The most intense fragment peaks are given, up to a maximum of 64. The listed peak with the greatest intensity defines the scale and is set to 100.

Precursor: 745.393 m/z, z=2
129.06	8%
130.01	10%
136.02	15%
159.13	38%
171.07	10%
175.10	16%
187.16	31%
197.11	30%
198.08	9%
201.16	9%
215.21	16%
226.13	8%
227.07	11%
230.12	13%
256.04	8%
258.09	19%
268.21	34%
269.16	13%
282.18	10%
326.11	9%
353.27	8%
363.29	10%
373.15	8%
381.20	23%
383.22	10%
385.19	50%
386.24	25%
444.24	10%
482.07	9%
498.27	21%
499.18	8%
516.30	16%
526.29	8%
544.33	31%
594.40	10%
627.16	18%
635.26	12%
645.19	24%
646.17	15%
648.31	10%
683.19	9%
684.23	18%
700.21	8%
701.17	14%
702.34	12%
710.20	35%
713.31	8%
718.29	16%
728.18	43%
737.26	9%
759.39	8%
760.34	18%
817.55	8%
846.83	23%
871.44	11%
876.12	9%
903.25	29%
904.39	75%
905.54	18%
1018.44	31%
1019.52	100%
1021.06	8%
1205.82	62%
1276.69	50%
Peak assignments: 175.10 y1, 385.19 y3, 498.27 y4, 645.19 y5, 759.39 y6, 903.25 y8, 1018.44 y9, 215.21 b2, 197.11 b2-H2O, 268.21 b3-H2O, 713.31 b7-H2O, 187.16 a2, 258.09 a3, 444.24 a4, 817.55 a8, 159.13 immonium W, 499.18 y4 isotope
Peptide candidates: {"LTAWDGSNFLPLR": 0.99}
Mods: none
Bonds covered: 8 of 12
Organism: Homo sapiens
Neutral mass: 1488.771 Da
Order not fixed by the main ion series: L1-T2, A3-W4, G6-S7, P11-L12

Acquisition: Organisms in this study: Homo sapiens and Human coronavirus OC43. The sample: strain: HEK293; material: cells. Proteins were cut into peptides with trypsin. Instrument used: Orbitrap Fusion Lumos. Fragmentation used: HCD. Fragments were measured at unit resolution, so match them within 0.5 m/z.